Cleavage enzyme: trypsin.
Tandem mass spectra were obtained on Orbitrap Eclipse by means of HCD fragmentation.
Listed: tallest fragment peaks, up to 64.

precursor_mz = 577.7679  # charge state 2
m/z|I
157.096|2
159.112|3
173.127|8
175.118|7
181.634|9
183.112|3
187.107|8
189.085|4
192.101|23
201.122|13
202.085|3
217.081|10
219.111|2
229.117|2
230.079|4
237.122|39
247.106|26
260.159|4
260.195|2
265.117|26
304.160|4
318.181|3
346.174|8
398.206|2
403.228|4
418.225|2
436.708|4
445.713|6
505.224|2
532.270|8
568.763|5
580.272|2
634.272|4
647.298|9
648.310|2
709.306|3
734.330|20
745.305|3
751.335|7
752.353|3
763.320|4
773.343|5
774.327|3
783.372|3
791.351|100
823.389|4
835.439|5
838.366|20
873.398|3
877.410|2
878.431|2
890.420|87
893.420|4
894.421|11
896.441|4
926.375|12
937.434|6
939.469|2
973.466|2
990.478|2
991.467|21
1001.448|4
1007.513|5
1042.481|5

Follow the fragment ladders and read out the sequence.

Given a precursor m/z of 577.7679 and a charge of 2+, the neutral mass equals 1153.521 Da.

y series, C-terminal residue first, counted from water plus a proton (19.018):
y1 175.118: +156.100 = R
y2 304.160: +129.042 = E
y3 403.228: +99.068 = V
y4 532.270: +129.042 = E
y5 647.298: +115.028 = D
y6 734.330: +87.032 = S
y7 791.351: +57.021 = G
y8 890.420: +99.069 = V
y9 991.467: +101.047 = T
Taking the last y ion from MH+ leaves 163.06 = Y

This spectrum was matched to YTVGSDEVER, which has a computed mass of 1153.525 Da.

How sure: very high
Fragment ions: [(157.096, "internal VG"), (173.127, "internal TV-CO"), (175.118, "y1"), (183.112, "internal TV-H2O"), (201.122, "internal TV"), (229.117, "internal EV"), (237.122, "a2"), (247.106, "b2-H2O"), (265.117, "b2"), (304.160, "y2"), (346.174, "b3-H2O"), (403.228, "y3"), (436.708, "y8-H2O 2+"), (445.713, "y8 2+"), (532.270, "y4"), (568.763, "parent-H2O 2+"), (647.298, "y5"), (734.330, "y6"), (773.343, "y7-H2O"), (774.327, "y7-NH3"), (791.351, "y7"), (873.398, "y8-NH3"), (890.420, "y8"), (991.467, "y9")]